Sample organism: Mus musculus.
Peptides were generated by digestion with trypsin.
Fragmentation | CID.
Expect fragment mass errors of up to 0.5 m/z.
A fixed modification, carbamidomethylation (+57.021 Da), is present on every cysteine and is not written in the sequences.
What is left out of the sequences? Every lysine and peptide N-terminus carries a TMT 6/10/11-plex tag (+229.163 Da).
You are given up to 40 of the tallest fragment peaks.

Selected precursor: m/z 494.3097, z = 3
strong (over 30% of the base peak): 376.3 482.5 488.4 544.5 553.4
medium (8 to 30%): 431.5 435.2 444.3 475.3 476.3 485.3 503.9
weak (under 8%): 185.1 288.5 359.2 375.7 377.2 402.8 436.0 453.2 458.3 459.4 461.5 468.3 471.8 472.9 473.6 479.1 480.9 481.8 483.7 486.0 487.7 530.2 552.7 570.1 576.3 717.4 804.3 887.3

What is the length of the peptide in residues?
The peptide is 10 residues long.

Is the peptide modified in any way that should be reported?
No, none to report.

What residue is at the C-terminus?
Lysine (K).

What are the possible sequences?
  LAVGFSTTVK - very strong

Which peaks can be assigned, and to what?
ion	m/z
b9-18^2+	544.5
p-18^3+	488.4
y1	376.3
b9^2+	553.4
y2	475.3
y2 isotope	476.3
b8^2+	503.9
a3 or y7^2+	485.3
b7-18^2+	444.3
b6	804.3
y1 isotope	377.2
y3	576.3
b5	717.4
b7^2+	453.2
b6^2+	402.8
y2-17	458.3

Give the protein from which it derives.
Neurexin-3 (Nrxn3, Q6P9K9), residues 1118 to 1127; the same sequence is also encoded elsewhere (other genes: 1).

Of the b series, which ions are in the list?
b5, b6, b7, b8 and b9.

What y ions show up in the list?
y1, y2 and y3.